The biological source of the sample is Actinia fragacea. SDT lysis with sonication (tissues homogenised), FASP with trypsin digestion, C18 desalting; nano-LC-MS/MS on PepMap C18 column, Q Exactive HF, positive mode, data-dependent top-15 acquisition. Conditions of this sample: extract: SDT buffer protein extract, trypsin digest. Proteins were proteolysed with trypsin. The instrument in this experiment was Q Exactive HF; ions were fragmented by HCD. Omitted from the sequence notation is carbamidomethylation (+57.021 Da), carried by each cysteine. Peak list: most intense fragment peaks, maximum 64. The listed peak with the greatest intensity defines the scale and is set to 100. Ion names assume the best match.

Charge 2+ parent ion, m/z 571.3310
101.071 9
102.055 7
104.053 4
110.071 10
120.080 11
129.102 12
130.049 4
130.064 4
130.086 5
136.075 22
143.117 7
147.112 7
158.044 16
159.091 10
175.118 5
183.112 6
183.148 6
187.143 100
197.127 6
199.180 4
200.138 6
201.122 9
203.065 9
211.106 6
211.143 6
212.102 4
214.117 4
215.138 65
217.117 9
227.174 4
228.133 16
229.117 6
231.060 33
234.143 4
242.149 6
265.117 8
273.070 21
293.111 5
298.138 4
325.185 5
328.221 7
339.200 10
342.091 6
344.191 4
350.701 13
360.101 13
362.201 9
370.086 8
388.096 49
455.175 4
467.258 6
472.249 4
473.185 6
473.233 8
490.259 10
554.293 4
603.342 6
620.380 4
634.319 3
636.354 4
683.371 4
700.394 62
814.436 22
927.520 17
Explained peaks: 147.112 is y1+ +K | 234.143 is y2+ +S | 362.201 is y3+ +Q | 490.259 is y4+ +Q | 603.342 is y5+ +L | 700.394 is y6+ +P | 350.701 is y6++ | 814.436 is y7+ +N | 927.520 is y8+ +L | 215.138 is b2+ +TL | 328.221 is b3+ +L | 129.102 is y1-H2O+ | 130.086 is y1-NH3+ | 217.117 is y2-NH3+ | 344.191 is y3-H2O+ | 472.249 is y4-H2O+ | 473.233 is y4-NH3+ | 683.371 is y6-NH3+ | 197.127 is b2-H2O+ | 187.143 is a2+ | 183.148 is internal-PL-CO | 199.180 is internal-LL-CO | 200.138 is internal-LN-CO | 211.143 is internal-PL | 212.102 is internal-NP | 227.174 is internal-LL | 228.133 is internal-LN | 242.149 is internal-LQ | 325.185 is internal-LNP | 339.200 is internal-PLQ | 467.258 is internal-PLQQ | 554.293 is internal-PLQQS | 101.071 is Imm-Q
Interpretation: TLLNPLQQSK (confidence 0.99)
Calculated monoisotopic mass: 1140.6503 Da
Backbone bonds with an ion: 8 of 9
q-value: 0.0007